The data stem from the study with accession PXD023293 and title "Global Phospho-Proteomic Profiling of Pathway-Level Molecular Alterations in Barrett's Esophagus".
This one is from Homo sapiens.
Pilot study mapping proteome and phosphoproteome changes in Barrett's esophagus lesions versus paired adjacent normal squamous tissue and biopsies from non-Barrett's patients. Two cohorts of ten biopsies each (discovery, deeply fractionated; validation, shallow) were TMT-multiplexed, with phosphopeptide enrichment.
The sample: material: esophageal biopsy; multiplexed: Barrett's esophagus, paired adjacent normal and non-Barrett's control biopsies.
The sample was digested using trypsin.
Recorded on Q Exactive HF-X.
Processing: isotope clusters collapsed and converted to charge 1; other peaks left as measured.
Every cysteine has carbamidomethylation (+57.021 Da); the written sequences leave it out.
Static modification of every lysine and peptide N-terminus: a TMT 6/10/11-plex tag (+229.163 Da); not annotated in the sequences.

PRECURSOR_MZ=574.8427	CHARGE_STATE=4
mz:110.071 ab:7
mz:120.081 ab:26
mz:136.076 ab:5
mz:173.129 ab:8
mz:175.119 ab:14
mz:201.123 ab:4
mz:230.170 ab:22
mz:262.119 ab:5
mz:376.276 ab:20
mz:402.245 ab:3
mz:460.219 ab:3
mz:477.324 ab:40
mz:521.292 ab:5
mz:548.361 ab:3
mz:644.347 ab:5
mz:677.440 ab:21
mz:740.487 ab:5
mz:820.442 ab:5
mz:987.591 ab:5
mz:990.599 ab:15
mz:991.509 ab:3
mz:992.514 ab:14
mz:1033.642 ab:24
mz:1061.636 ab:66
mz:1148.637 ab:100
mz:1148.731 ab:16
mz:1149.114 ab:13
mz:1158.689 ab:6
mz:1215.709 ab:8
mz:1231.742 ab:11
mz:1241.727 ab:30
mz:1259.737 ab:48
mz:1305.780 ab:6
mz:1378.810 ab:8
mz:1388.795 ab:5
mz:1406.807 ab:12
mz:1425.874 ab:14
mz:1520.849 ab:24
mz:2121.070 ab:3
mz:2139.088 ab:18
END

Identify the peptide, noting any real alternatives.
TKSTGGAPTFNVTVTK
Confidence in the match: 0.99

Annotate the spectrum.
376.276 (y1 +K); 477.324 (y2 +T); 677.440 (y4 +TV); 990.599 (b6); 1061.636 (b7 +A); 1158.689 (b8 +P); 1259.737 (b9 +T); 1406.807 (b10 +F); 1520.849 (b11 +N); 1241.727 (b9-H2O); 1388.795 (b10-H2O); 1033.642 (a7); 1231.742 (a9); 1378.810 (a10); 173.129 (int. VT-CO); 201.123 (int. VT); 262.119 (int. FN); 460.219 (int. PTFN); 120.081 (imm F); 230.170 (intact tag)

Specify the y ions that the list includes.
y1, y2 and y4.

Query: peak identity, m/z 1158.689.
Peak at m/z 1158.689, assigned b8: the first 8 residues (TKSTGGAP), charge 1+.